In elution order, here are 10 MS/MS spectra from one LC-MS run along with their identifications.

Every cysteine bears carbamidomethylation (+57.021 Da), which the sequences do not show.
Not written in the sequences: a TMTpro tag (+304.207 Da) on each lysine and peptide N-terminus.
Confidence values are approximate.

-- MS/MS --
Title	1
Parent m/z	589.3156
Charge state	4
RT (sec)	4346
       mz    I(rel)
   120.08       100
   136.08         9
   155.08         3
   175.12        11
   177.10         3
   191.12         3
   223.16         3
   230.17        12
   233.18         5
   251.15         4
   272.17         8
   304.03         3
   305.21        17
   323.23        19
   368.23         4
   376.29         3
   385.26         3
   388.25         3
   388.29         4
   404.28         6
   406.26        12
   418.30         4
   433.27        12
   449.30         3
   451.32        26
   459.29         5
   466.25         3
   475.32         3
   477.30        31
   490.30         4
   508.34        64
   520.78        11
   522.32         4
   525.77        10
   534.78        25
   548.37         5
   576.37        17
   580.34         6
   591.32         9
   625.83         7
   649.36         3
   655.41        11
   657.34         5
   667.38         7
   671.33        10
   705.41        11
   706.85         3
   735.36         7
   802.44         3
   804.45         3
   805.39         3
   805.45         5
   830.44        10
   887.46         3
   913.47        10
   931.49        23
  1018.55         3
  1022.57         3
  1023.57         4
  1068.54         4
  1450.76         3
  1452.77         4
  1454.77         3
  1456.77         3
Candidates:
1. QFSYTHICAGASAFGK picked at isotope +1, high
Modifications: only the fixed ones; Chemical formula: C94[13C]14H163N23[15N]4O29S; Backbone bonds with an ion: 13 of 15; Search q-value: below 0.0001; Protein: Electron transfer flavoprotein subunit alpha, mitochondrial (Etfa, P13803)
Assignments:
* 120.08 = imm. F
* 508.34 = y2
* 451.32 = y1
* 534.78 = b6 2+
* 931.49 = b5
* 305.21 = tag ion
* 433.27 = b1
* 655.41 = y3
* 913.47 = b5-H2O
* 830.44 = b4
* 671.33 = b8 2+
* 525.77 = b6-H2O 2+
* 591.32 = b7 2+
* 136.08 = imm. Y
* 667.38 = b3
* 735.36 = b10 2+
* 580.34 = b2
* 1068.54 = b6
* 251.15 = int. HI
* 706.85 = b9 2+
* 223.16 = int. HI-CO
* 805.39 = b12-H2O 2+
* 802.44 = a4
* 649.36 = b3-H2O
* 887.46 = y14 2+

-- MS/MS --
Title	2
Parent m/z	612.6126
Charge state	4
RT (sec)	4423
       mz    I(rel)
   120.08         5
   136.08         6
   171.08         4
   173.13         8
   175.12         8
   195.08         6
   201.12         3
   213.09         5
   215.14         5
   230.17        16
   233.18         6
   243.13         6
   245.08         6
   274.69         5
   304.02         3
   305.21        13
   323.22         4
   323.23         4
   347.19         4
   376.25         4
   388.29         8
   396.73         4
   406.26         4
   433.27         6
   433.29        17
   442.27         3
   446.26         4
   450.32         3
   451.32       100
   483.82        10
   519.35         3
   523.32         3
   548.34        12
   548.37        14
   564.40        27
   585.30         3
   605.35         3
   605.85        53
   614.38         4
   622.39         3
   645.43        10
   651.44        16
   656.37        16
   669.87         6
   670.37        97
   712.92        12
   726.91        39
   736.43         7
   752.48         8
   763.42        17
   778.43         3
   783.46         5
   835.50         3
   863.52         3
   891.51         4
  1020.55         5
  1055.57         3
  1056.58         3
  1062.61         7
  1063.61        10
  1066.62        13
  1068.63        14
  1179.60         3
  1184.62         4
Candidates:
1. QKTEDELLETSLK picked at isotope +1, high
Modifications: only the fixed ones; Chemical formula: C89[13C]21H187N19[15N]6O35; Backbone bonds with an ion: 12 of 12; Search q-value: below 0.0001
Assignments:
* 451.32 = y1
* 670.37 = b6 2+
* 605.85 = b5 2+
* 726.91 = b7 2+
* 564.40 = y2
* 433.29 = b2 2+
* 651.44 = y3
* 305.21 = tag ion
* 548.34 = b4 2+
* 483.82 = b3 2+
* 752.48 = y4
* 173.13 = int. SL-CO
* 245.08 = int. ED
* 433.27 = b1
* 243.13 = int. EL
* 215.14 = int. EL-CO
* 783.46 = b8 2+
* 778.43 = int. KTED
* 863.52 = y5-H2O
* 201.12 = int. SL

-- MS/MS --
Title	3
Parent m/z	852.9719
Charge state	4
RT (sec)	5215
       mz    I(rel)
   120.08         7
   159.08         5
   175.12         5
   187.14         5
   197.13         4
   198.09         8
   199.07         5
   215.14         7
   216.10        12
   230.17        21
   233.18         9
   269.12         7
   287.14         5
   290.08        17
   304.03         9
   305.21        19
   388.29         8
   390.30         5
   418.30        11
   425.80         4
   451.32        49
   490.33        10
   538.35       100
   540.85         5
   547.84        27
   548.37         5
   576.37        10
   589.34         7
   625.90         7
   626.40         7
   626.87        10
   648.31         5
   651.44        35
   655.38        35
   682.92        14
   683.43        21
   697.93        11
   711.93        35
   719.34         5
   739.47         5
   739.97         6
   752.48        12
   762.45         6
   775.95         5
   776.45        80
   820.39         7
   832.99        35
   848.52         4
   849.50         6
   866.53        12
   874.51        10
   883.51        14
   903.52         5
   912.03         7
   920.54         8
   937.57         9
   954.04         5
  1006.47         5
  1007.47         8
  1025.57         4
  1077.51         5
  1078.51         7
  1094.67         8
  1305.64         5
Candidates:
1. IKEDGTGIELTGTGSCEIANTLSK picked at isotope +2, high
Modifications: only the fixed ones; Chemical formula: C127[13C]21H251N31[15N]6O50S; Backbone bonds with an ion: 17 of 23; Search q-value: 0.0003
Assignments:
* 538.35 = y2
* 776.45 = b9 2+
* 451.32 = y1
* 651.44 = y3
* 655.38 = b7 2+
* 832.99 = b10 2+
* 711.93 = b8 2+
* 547.84 = b4 2+
* 305.21 = tag ion
* 290.08 = int. CE
* 883.51 = b11 2+
* 752.48 = y4
* 216.10 = int. NT
* 866.53 = y5
* 418.30 = b1
* 490.33 = b3 2+
* 626.87 = b6 2+
* 874.51 = b11-H2O 2+
* 937.57 = y6
* 920.54 = y6-NH3
* 198.09 = int. NT-H2O
* 1094.67 = b4
* 912.03 = b12 2+
* 215.14 = int. LT
* 269.12 = int. ANT-H2O
* 849.50 = y5-NH3
* 287.14 = int. ANT
* 159.08 = int. GT
* 390.30 = a1
* 187.14 = int. LT-CO
* 425.80 = b2 2+
* 197.13 = int. LT-H2O
* 848.52 = y5-H2O
* 1025.57 = b15-H2O 2+

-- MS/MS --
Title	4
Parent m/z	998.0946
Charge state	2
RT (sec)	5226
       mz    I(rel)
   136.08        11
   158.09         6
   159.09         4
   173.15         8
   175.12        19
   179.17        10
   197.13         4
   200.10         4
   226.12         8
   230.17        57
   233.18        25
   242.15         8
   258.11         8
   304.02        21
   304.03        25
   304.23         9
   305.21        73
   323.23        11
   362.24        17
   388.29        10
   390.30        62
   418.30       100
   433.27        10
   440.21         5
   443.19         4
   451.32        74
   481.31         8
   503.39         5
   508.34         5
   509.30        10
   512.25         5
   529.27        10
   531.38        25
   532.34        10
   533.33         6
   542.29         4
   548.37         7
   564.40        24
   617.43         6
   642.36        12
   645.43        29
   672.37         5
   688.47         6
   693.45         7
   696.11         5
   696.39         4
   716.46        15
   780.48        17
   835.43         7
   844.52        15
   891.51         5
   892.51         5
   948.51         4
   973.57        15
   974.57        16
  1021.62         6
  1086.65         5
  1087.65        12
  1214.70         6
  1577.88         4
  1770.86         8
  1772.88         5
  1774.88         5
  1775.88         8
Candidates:
1. ILNAQELQSEIK picked at isotope +1, high
Modifications: only the fixed ones; Chemical formula: C76[13C]14H154N18[15N]4O27; Backbone bonds with an ion: 11 of 11; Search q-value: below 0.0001; Protein: Tryptophan 2,3-dioxygenase (Tdo2, P21643)
Assignments:
* 418.30 = b1
* 451.32 = y1
* 305.21 = tag ion
* 390.30 = a1
* 645.43 = b3
* 531.38 = b2
* 564.40 = y2
* 780.48 = y4
* 974.57 = b6 iso1
* 716.46 = b4
* 973.57 = b6
* 844.52 = b5
* 1087.65 = b7 iso1
* 258.11 = int. QE
* 242.15 = int. LQ
* 693.45 = y3
* 1021.62 = y6
* 688.47 = a4
* 617.43 = a3
* 1214.70 = b8
* 1086.65 = b7
* 503.39 = a2
* 892.51 = y5-NH3 iso1
* 891.51 = y5-NH3
* 443.19 = int. NAQE
* 200.10 = int. AQ

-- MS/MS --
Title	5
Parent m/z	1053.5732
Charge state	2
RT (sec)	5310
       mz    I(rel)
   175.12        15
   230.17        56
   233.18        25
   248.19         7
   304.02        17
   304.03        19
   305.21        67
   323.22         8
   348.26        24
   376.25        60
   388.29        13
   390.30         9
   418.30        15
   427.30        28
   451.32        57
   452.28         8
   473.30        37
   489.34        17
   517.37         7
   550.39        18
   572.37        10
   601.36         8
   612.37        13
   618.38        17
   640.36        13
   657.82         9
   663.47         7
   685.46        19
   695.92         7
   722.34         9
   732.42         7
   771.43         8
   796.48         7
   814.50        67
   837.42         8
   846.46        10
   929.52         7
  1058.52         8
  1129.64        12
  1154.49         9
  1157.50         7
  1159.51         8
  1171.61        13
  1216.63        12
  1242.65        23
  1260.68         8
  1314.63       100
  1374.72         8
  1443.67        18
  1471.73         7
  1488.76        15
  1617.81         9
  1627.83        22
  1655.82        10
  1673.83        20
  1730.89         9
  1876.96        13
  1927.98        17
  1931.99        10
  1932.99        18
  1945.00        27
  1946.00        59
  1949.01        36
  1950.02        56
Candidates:
1. ALENNMSLDEIVK plus a sodium ion in place of a proton (+21.982 Da), site not determined, fairly high
Protein: Carbamoyl-phosphate synthase [ammonia], mitochondrial (Cps1, P07756)
Assignments:
* 1314.63 = b9
* 305.21 = tag ion
* 376.25 = b1
* 451.32 = y1
* 348.26 = a1
* 1627.83 = a12
* 550.39 = y2
* 1443.67 = b10
* 489.34 = b2
* 618.38 = b3
* 1488.76 = y10
* 1129.64 = y7
* 846.46 = b5
* 1655.82 = b12
* 1730.89 = y12
* 1617.81 = y11
* 1374.72 = y9
* 1260.68 = y8
* 663.47 = y3
* 1471.73 = y10-NH3
* 732.42 = b4
* 929.52 = y5

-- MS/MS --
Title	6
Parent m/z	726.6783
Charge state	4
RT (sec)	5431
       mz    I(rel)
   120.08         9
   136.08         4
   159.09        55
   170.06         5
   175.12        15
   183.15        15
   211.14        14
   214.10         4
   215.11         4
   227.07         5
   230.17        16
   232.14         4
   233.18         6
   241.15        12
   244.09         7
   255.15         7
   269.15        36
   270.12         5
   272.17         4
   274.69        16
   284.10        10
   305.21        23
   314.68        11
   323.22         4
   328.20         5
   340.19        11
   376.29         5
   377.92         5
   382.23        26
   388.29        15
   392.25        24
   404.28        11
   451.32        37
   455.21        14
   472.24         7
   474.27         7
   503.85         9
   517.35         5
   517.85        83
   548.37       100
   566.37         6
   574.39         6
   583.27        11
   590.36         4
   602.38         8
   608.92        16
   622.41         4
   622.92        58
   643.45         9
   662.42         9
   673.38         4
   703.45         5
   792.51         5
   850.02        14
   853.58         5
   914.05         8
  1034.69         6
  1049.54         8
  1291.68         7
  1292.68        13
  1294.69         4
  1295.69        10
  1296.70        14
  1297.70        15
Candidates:
1. SPLKPLPLEDQVEWNPK picked at isotope +1, high
Modifications: only the fixed ones; Chemical formula: C116[13C]21H219N25[15N]6O36; Backbone bonds with an ion: 11 of 16; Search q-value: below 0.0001; Protein: Lysophosphatidic acid phosphatase type 6 (Acp6, F6Q1U6)
Assignments:
* 548.37 = y2
* 517.85 = b4 2+
* 622.92 = b6 2+
* 159.09 = imm. W
* 451.32 = y1
* 392.25 = b1
* 305.21 = tag ion
* 274.69 = y2 2+
* 183.15 = int. PL-CO
* 850.02 = b10 2+
* 455.21 = int. PLED
* 211.14 = int. PL
* 340.19 = int. PLE
* 583.27 = int. PLEDQ
* 643.45 = int. PLK
* 662.42 = y3
* 602.38 = b3
* 914.05 = b11 2+
* 244.09 = int. DQ
* 1034.69 = b4
* 566.37 = b5 2+
* 574.39 = a3
* 792.51 = b9 2+
* 853.58 = int. PLKPL

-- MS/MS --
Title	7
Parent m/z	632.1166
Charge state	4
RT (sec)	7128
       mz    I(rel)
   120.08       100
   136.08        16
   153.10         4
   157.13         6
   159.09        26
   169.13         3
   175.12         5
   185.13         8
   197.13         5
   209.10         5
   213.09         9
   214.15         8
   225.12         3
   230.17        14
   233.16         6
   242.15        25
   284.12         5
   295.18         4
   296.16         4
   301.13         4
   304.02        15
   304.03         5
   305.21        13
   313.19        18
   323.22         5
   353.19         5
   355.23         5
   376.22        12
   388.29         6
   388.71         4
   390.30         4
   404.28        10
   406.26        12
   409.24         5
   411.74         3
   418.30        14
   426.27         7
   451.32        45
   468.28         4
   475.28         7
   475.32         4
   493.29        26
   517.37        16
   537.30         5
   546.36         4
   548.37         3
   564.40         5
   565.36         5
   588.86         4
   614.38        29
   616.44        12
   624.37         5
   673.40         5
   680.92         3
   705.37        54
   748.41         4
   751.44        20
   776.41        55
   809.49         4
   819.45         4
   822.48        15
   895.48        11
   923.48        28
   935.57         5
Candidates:
1. TSPDAFIQLALQLAHYK picked at isotope +1, high
Modifications: only the fixed ones; Chemical formula: C105[13C]14H188N24[15N]4O31; Backbone bonds with an ion: 13 of 16; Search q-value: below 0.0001; Protein: Carnitine O-palmitoyltransferase 1, liver isoform (Cpt1a, P32198)
Assignments:
* 120.08 = imm. F
* 776.41 = b5
* 705.37 = b4
* 451.32 = y1
* 614.38 = y2
* 923.48 = b6
* 493.29 = b2
* 242.15 = int. IQ
* 751.44 = y3
* 313.19 = int. QLA
* 136.08 = imm. Y
* 822.48 = y4
* 305.21 = tag ion
* 406.26 = b1
* 376.22 = y3 2+
* 895.48 = a6
* 213.09 = int. PD
* 185.13 = int. LA
* 214.15 = int. IQ-CO
* 426.27 = int. IQLA
* 475.28 = b2-H2O
* 157.13 = int. LA-CO
* 935.57 = y5
* 355.23 = int. IQL
* 284.12 = int. PDA
* 624.37 = y8 2+
* 209.10 = int. AH
* 748.41 = a5
* 588.86 = y7 2+
* 301.13 = int. HY
* 468.28 = y5 2+
* 411.74 = y4 2+
* 680.92 = y9 2+

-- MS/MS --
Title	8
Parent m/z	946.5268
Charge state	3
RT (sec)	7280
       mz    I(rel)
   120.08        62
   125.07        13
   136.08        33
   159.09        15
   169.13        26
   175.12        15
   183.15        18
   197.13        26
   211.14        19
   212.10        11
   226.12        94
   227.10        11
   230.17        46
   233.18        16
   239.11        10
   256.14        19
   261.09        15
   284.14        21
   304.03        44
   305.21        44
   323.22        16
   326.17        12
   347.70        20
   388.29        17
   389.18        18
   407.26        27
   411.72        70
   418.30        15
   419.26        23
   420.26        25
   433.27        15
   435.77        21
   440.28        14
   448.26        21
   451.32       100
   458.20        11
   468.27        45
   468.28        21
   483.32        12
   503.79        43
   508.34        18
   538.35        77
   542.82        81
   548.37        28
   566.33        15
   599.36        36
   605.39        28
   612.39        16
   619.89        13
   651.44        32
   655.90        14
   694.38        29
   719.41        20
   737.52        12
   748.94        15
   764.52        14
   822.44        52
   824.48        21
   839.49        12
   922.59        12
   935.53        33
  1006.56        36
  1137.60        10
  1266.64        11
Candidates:
1. NFQQLAMEFLPQYSALISK picked at isotope +1, high
Modifications: only the fixed ones; Chemical formula: C119[13C]14H208N26[15N]4O35S; Backbone bonds with an ion: 13 of 18; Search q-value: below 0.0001; Protein: Interferon gamma inducible protein, isoform CRA_a (Ifi47, A6HDU9)
Assignments:
* 451.32 = y1
* 538.35 = y2
* 120.08 = imm. F
* 822.44 = b4
* 305.21 = tag ion
* 1006.56 = b6
* 136.08 = imm. Y
* 935.53 = b5
* 651.44 = y3
* 694.38 = b3
* 419.26 = b1
* 389.18 = int. PQY
* 566.33 = b2
* 764.52 = y4
* 922.59 = y6
* 1266.64 = b8
* 1137.60 = b7

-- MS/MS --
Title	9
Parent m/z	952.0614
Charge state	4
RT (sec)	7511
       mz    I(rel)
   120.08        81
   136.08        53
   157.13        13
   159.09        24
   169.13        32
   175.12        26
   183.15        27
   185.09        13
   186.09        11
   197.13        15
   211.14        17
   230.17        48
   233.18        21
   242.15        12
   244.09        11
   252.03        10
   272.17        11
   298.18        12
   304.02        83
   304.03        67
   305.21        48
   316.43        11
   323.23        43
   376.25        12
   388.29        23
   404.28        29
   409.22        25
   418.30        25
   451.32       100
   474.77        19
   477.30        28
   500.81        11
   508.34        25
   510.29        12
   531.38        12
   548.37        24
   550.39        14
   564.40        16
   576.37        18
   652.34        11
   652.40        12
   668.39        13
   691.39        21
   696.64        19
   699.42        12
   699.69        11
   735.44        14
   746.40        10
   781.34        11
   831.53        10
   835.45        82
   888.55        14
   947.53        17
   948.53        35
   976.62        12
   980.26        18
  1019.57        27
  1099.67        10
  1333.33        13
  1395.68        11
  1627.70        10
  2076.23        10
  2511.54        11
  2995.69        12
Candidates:
1. TAVDSGIALLTNFQVTKLFAEAVQKAR picked at isotope +1, fairly high
Modifications: only the fixed ones; Chemical formula: C154[13C]21H290N38[15N]6O48; Backbone bonds with an ion: 8 of 26; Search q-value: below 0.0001; Protein: Carbamoyl-phosphate synthase [ammonia], mitochondrial (Cps1, P07756)
Assignments:
* 835.45 = b6
* 120.08 = imm. F
* 305.21 = tag ion
* 948.53 = b7
* 477.30 = b2
* 1019.57 = b8
* 175.12 = y1
* 548.37 = a3
* 691.39 = b4
* 576.37 = b3
* 242.15 = int. GIA
* 976.62 = y6

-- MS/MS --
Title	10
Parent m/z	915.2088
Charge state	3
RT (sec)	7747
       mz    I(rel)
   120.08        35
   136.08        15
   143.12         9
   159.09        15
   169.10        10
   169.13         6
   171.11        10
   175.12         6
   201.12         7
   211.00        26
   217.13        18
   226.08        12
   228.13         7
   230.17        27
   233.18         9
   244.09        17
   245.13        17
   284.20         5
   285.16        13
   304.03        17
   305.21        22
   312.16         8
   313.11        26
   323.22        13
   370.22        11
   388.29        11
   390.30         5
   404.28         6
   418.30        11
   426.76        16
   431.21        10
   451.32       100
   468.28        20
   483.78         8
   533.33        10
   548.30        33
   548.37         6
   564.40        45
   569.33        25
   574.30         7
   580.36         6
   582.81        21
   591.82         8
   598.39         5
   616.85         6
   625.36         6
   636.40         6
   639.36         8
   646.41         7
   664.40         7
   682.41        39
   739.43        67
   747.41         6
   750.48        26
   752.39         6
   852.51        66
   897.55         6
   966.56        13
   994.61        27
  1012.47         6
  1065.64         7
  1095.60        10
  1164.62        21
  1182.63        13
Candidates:
1. YTIGLNESLLGIVAPFWLK picked at isotope +1, high
Modifications: only the fixed ones; Chemical formula: C120[13C]14H210N24[15N]4O32; Backbone bonds with an ion: 14 of 18; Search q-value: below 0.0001
Assignments:
* 451.32 = y1
* 739.43 = b4
* 852.51 = b5
* 564.40 = y2
* 682.41 = b3
* 120.08 = imm. F
* 994.61 = y5
* 750.48 = y3
* 569.33 = b2
* 305.21 = tag ion
* 1164.62 = b8-H2O
* 468.28 = b1
* 217.13 = int. PF-CO
* 244.09 = int. NE
* 245.13 = int. PF
* 159.09 = imm. W
* 136.08 = imm. Y
* 1182.63 = b8
* 285.16 = int. GLN
* 966.56 = b6
* 226.08 = int. NE-H2O
* 169.10 = int. AP
* 171.11 = int. IG
* 1095.60 = b7
* 431.21 = int. PFW
* 533.33 = y6 2+
* 143.12 = int. IG-CO
* 1065.64 = y6
* 228.13 = int. LN
* 664.40 = b3-H2O
* 201.12 = int. SL
* 897.55 = y4
* 284.20 = int. IGL

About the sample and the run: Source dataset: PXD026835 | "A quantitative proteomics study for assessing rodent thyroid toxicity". Sample origin: Rattus norvegicus. Enzyme: trypsin. Fragmentation by HCD; spectra measured on Q Exactive HF.